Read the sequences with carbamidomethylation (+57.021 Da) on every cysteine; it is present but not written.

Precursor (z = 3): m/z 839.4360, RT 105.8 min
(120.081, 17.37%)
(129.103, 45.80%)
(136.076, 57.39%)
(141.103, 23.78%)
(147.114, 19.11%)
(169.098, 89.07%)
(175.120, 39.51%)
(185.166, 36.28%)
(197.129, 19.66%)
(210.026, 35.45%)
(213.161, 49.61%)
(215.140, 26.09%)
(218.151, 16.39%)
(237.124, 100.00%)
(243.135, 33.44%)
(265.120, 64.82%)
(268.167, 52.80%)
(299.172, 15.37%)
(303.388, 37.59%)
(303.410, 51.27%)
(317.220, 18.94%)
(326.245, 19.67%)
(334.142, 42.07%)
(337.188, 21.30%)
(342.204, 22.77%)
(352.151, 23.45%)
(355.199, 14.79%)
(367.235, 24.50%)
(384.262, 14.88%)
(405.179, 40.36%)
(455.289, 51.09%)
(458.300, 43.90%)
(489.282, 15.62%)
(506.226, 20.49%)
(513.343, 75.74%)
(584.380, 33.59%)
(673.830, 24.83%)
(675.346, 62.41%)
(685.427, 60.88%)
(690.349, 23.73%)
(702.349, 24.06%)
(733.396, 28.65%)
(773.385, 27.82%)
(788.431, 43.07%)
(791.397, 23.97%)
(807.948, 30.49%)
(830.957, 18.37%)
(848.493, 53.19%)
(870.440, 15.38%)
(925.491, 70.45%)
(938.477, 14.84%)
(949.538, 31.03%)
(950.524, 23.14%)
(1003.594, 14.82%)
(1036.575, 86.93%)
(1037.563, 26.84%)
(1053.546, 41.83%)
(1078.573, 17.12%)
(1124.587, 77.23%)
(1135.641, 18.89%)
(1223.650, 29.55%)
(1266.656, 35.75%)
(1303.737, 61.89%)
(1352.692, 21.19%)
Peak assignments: [(147.11, "y1"), (218.15, "y2"), (317.22, "y3"), (513.34, "y5"), (584.38, "y6"), (685.43, "y7"), (848.49, "y8"), (949.54, "y9"), (1036.58, "y10"), (1135.64, "y11"), (1303.74, "y13"), (265.12, "b2"), (352.15, "b3"), (690.35, "b7"), (129.10, "y1-18"), (334.14, "b3-18"), (405.18, "b4-18"), (237.12, "a2"), (268.17, "PAV internal"), (355.20, "PAVS internal"), (367.24, "APVV internal"), (136.08, "immonium Y")]
Best hit: TYSAPAVSTYTAPAVSTYTAPVVAK (confident)
Modified residues: none
Calculated mass: 2515.2846 Da
Mass error: +0.6 ppm
Intensity explained: 42%
Backbone bonds with an ion: 14 of 24
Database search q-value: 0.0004
From protein: RE22786p (Dmel\CG32603, Q8IR57)
Protein positions: 269-293
Species: Drosophila melanogaster

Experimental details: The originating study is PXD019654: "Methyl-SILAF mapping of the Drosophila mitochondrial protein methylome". This sample is of Drosophila melanogaster origin. The digestion used trypsin. Fragmentation used: HCD.